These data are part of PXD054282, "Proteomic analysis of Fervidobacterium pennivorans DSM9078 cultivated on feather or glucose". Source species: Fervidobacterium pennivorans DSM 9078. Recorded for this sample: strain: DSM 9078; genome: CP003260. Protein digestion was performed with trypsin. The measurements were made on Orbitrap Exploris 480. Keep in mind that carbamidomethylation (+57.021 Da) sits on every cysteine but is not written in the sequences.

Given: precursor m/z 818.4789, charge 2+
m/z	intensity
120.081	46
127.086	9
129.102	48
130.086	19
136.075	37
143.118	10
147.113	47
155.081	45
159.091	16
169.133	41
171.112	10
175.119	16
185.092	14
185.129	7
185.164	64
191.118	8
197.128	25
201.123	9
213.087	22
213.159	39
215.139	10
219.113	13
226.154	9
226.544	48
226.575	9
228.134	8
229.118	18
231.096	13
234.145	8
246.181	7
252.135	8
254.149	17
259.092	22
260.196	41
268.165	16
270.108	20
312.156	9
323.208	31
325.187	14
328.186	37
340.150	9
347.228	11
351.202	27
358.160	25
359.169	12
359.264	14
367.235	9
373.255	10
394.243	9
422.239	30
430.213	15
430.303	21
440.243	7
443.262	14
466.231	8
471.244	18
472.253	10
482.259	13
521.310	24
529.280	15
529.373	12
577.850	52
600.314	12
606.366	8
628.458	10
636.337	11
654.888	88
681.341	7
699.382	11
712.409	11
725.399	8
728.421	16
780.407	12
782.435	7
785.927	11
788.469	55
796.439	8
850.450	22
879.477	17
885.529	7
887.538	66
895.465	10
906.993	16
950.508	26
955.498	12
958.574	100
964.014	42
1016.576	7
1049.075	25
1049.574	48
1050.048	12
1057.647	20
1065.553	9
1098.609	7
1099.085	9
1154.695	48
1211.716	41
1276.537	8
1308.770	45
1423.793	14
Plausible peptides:
#1 VLDPGPVAVCVVAVLK | 0.99
Molecular formula: C75H130N18O20S; Explained intensity: 50%; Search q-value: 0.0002; Organism: Fervidobacterium pennivorans
Peaks accounted for: 129.102 y1-H2O, 130.086 y1-NH3, 147.113 y1, 185.164 a2, 213.159 b2, 252.135 int PGP, 254.149 int GPV, 260.196 y2, 268.165 int PVA, 270.108 int DPG, 325.187 int GPVA, 328.186 b3, 351.202 int PGPV, 359.264 y3, 367.235 int PVAV, 422.239 int PGPVA, 430.213 int VAVC, 430.303 y4, 482.259 b5, 521.310 int PGPVAV, 529.373 y5, 577.850 y11²⁺, 606.366 y12²⁺, 654.888 y13²⁺, 788.469 y7, 887.538 y8, 958.574 y9, 1057.647 y10, 1154.695 y11, 1211.716 y12, 1308.770 y13, 1423.793 y14